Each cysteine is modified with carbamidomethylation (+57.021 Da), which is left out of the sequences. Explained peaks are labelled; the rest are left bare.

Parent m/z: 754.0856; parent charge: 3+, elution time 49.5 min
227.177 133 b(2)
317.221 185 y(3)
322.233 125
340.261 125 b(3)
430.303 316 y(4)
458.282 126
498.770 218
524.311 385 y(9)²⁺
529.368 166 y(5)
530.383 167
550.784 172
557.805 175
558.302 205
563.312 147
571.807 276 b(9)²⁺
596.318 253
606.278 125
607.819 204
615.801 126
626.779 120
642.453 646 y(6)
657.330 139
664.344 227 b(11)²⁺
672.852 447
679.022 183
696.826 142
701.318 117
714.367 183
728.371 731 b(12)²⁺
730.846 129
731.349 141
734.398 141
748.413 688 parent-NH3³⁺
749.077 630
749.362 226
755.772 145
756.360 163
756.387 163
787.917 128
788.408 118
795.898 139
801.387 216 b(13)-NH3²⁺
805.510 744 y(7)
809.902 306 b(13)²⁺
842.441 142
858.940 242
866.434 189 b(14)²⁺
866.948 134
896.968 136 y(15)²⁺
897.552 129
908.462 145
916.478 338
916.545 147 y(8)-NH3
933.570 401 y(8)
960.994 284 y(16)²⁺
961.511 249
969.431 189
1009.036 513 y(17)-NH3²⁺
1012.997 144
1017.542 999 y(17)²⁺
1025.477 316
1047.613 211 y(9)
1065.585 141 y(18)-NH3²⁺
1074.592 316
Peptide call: ILLQFHQDFANQYLVILGK - 0.99
Modified residues: none | Chemical formula: C108H166N26O27 | Theoretical neutral mass: 2259.2416 Da | Share of listed intensity explained: 51% | Measured neutral mass: 2259.235 Da

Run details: Material from Flavobacterium sp. F52 was analysed. Conditions of this sample: strain: DSM2064 (UW101); material: whole cells; medium: minimal A medium with xyloglucan. The proteins underwent trypsin digestion. These spectra were measured on Orbitrap Fusion.